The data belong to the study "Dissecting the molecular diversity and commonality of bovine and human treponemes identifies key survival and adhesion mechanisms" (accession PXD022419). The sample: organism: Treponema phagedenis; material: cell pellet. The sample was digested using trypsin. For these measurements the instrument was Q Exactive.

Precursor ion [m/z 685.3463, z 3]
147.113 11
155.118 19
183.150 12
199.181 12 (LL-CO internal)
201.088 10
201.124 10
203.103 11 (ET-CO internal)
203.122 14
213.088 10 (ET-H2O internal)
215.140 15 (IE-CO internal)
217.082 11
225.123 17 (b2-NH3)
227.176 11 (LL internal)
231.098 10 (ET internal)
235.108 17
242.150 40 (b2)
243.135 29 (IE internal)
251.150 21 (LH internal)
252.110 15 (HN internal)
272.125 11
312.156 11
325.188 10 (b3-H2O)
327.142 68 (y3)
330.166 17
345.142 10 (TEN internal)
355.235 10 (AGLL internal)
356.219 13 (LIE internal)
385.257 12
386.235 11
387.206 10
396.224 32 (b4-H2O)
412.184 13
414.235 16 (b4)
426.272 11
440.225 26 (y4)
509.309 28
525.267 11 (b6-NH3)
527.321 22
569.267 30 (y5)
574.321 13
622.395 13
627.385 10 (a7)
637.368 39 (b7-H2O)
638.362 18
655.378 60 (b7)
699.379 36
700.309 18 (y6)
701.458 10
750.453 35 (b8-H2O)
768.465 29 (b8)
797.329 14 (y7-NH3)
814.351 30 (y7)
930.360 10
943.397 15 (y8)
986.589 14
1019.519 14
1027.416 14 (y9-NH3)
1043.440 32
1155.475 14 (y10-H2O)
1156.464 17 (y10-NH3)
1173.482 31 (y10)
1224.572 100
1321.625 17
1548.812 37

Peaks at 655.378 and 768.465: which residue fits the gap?
The interval measures 113.087 and matches leucine or isoleucine (L/I), residue mass 113.084.

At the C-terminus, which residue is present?
Glycine, symbol G.

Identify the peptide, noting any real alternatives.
{"LQTAAGLLIETENMELHNG": "almost certain, 99%"}

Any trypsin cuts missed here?
No missed sites.